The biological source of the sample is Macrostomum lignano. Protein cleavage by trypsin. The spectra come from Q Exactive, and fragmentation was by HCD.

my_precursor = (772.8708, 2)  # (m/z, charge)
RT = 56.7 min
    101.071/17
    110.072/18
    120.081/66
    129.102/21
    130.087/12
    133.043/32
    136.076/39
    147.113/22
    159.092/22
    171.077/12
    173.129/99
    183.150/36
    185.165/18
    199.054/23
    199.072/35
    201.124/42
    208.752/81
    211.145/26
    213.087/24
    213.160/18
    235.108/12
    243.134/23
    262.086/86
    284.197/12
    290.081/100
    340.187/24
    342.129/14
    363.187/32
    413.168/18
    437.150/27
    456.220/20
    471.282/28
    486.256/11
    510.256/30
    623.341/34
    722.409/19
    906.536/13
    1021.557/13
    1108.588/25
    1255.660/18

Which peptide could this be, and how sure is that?
1. C(cam)EFSDALVLFSEK, very strong

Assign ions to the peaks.
290.081	b2
262.086	a2
120.081	imm. F
623.341	y5
363.187	y3
133.043	a1
510.256	y4
437.150	b3
1108.588	y10
147.113	y1
129.102	y1-H2O
722.409	y6
1255.660	y11
185.165	internal LV-CO
213.160	internal LV
906.536	y8
1021.557	y9
284.197	internal ALV
235.108	internal FS
130.087	y1-NH3

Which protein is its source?
Heat shock protein 60 (A0A1I8JF38), residues 240 to 252; it is shared, with other genes numbering 3.

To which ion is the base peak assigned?
Assignment for m/z 290.081: b2, i.e. the first 2 residues (CE), charge 1+.

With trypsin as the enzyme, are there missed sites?
No missed sites.

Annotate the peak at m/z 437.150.
The peak at m/z 437.150 comes from b3, that is, the first 3 residues (CEF), charge 1+.